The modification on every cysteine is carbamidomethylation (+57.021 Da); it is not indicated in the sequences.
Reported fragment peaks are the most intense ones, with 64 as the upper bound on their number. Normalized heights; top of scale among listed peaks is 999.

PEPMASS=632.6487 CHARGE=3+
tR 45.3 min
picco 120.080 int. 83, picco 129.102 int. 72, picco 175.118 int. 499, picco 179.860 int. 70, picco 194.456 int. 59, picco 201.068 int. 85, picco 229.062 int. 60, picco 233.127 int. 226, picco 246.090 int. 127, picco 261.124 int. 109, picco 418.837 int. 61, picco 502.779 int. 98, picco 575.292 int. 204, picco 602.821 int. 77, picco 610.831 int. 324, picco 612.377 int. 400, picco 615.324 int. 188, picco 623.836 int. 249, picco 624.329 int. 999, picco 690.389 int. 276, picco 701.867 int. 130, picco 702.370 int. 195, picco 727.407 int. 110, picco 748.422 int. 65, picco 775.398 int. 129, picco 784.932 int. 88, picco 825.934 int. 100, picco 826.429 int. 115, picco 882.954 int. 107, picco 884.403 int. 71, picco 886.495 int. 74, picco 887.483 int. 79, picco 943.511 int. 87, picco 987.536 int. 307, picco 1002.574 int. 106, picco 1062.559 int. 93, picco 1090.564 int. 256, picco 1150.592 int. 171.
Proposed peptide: MNTFGDEVFKDPQVLR (0.99)
Precursor mass error: -0.2 ppm; Backbone bonds with an ion: 8 of 15; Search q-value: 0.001; Species: Caenorhabditis elegans; Neutral mass: 1894.924 Da; Residues whose order the peaks leave open: G5-V8, F9-K10, P12-L15
Annotation: y1 = 175.118, y5 = 612.377, y6 = 727.407, y8 = 1002.574, y12^2+ = 701.867, y13^2+ = 775.398, y14^2+ = 825.934, y15^2+ = 882.954, b2 = 246.090, b2-NH3 = 229.062, immonium F = 120.080, y12^2+ isotope = 702.370, y14^2+ isotope = 826.429

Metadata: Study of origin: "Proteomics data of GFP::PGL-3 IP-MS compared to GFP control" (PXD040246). Biological source: Caenorhabditis elegans. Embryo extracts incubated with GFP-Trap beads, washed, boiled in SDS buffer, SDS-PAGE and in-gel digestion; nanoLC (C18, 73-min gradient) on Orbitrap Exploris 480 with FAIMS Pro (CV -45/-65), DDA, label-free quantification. Peptides were generated by digestion with trypsin. For these measurements the instrument was Orbitrap Exploris 480 and fragmentation was done by HCD.